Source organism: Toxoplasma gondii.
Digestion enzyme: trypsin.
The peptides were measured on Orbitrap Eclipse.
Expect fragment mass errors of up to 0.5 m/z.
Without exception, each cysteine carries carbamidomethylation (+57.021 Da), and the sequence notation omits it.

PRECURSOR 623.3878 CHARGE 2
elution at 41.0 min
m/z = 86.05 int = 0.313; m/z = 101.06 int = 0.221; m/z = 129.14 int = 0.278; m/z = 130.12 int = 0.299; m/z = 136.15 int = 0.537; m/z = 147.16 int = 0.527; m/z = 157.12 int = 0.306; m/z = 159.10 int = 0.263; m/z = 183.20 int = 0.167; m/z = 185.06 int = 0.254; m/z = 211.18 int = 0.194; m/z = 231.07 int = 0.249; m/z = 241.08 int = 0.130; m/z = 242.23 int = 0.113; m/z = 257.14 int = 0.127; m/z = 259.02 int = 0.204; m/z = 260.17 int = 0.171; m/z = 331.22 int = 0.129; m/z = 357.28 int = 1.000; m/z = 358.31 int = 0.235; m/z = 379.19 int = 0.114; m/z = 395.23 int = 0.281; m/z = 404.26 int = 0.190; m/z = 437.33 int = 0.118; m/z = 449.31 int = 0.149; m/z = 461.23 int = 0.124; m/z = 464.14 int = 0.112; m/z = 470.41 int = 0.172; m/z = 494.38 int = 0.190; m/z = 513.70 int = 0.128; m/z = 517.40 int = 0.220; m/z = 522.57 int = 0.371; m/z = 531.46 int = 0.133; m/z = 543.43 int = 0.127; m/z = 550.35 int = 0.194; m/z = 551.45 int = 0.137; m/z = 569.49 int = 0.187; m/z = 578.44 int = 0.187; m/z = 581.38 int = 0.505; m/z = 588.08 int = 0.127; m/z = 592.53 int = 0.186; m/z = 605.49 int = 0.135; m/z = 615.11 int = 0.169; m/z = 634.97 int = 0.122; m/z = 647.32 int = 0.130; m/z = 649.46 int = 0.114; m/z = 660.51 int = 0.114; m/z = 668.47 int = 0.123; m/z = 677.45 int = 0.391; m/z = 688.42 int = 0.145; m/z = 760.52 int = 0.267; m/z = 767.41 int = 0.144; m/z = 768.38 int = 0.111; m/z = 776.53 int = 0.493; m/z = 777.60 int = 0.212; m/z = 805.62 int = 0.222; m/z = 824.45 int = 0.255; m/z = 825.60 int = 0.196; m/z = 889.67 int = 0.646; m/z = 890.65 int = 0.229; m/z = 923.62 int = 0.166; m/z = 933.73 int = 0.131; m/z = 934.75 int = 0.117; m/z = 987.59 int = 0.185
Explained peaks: 147.16: y1 +K, 357.28: y3 +PL, 470.41: y4 +I, 569.49: y5 +V, 668.47: y6 +V, 805.62: y7 +H, 933.73: y8 +Q, 531.46: y9++ +Q, 588.08: y10++ +L, 185.06: b2 +AL, 578.44: b5 +QQH, 677.45: b6 +V, 776.53: b7 +V, 889.67: b8 +I, 129.14: y1-H2O, 130.12: y1-NH3, 660.51: b6-NH3, 157.12: a2, 649.46: a6, 550.35: a5 or b10++, 86.05: imm. L/I, 358.31: y3 isotope, 777.60: b7 isotope, 890.65: b8 isotope
Rank 1: ALQQHVVIPLK [near certain, 99%]
PTMs: none | Chemical formula: C58H100N16O14 | Calculated mass: 1244.7605 Da | Precursor error: +0.4 ppm | Bond coverage: 9 of 10 | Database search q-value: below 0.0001 | Species: Toxoplasma gondii | Precursor neutral mass: 1244.761 Da | Stretches of unproven order: P9-L10